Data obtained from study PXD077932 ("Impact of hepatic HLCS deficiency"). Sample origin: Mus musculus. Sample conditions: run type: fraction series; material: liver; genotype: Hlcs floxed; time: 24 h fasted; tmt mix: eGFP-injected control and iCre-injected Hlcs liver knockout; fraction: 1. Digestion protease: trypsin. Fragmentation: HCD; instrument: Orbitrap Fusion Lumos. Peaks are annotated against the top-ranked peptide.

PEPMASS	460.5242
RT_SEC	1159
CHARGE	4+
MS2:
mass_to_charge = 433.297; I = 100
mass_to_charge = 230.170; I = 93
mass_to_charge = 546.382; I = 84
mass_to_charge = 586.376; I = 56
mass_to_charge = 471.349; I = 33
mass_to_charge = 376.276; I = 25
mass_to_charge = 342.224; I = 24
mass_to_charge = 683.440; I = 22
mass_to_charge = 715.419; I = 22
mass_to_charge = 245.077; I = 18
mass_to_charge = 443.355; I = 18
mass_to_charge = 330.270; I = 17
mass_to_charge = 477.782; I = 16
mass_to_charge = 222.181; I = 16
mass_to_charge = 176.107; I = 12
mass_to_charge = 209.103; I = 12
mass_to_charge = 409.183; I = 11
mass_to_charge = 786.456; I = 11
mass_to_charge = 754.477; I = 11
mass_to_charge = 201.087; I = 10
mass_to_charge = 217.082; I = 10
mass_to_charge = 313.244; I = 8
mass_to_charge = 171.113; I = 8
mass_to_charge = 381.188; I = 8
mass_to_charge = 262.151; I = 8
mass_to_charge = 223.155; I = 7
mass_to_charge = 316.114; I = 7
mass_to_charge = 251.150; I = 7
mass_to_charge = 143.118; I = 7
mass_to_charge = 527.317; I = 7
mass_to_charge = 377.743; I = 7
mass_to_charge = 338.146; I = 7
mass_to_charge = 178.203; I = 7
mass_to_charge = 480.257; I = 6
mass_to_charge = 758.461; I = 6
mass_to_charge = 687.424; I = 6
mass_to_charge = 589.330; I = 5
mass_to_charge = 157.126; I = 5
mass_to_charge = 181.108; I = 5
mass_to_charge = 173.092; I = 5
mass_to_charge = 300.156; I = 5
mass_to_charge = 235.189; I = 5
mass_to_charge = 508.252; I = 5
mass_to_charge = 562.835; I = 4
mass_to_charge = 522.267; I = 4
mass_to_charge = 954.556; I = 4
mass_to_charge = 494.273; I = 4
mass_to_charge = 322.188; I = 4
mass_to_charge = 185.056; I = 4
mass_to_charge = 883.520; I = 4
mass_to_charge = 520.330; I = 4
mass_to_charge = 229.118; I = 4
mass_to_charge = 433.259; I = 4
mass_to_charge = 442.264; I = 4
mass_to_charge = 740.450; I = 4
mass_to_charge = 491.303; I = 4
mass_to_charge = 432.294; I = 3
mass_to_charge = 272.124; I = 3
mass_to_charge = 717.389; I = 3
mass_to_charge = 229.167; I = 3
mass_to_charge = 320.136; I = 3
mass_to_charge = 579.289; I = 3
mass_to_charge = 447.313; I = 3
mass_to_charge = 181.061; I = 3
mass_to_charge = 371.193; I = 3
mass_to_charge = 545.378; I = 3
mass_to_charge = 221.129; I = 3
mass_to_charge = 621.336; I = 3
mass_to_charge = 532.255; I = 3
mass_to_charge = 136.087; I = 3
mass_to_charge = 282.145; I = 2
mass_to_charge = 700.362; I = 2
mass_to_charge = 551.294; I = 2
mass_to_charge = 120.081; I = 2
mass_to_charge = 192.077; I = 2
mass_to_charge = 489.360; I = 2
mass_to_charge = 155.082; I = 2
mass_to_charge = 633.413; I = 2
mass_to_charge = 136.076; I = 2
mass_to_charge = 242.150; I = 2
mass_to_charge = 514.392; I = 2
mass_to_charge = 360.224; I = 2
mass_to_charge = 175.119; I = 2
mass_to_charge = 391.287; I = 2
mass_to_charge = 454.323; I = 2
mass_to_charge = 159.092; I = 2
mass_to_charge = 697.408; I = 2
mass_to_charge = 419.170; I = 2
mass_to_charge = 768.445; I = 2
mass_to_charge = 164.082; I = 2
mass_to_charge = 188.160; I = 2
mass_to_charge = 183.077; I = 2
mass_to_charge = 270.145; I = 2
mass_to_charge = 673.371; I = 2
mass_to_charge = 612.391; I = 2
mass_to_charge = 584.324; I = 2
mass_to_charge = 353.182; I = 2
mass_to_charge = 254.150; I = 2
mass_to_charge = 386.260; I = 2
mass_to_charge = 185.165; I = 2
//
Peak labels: y1 at 376.276 | y2 at 433.297 | y3 at 546.382 | y4 at 683.440 | y4++ at 342.224 | y5 at 754.477 | y5++ at 377.743 | y6 at 883.520 | y6++ at 442.264 | y7 at 954.556 | y7++ at 477.782 | y8++ at 527.317 | y9++ at 562.835 | b2 at 471.349 | b3 at 586.376 | b4 at 715.419 | b5 at 786.456 | y6-H2O++ at 433.259 | b2-NH3 at 454.323 | b4-H2O at 697.408 | b5-H2O at 768.445 | a1 at 330.270 | a2 at 443.355 | a4 at 687.424 | a5 at 758.461 | int(AV-CO) at 143.118 | int(AV) at 171.113 | int(EA-CO) at 173.092 | int(AH-CO) at 181.108 | int(EA-H2O) at 183.077 | int(EA) at 201.087 | int(AH) at 209.103 | int(DE-CO) at 217.082 | int(HL-CO) at 223.155 | int(LD) at 229.118 | int(AVA) at 242.150 | int(DE) at 245.077 | int(HL) at 251.150 | int(AEA) at 272.124 | int(EAV-H2O) at 282.145 | int(EAV) at 300.156 | int(DEA) at 316.114 | int(EAH-H2O) at 320.136 | int(AHL) at 322.188 | int(EAH) at 338.146 | int(EAVA) at 371.193 | int(AEAH) at 409.183 | tag ion at 230.170
Ranking:
1. K[+229.1629]LDEAVAEAHLGK[+229.1629]	0.98
Molecular formula: C76[13C]8H141N19[15N]2O24 | Monoisotopic mass: 1838.0667 Da | Precursor error: +0.5 ppm | Backbone bonds with an ion: 11 of 12 | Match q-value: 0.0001 | Order not fixed by the main ion series: K1-L2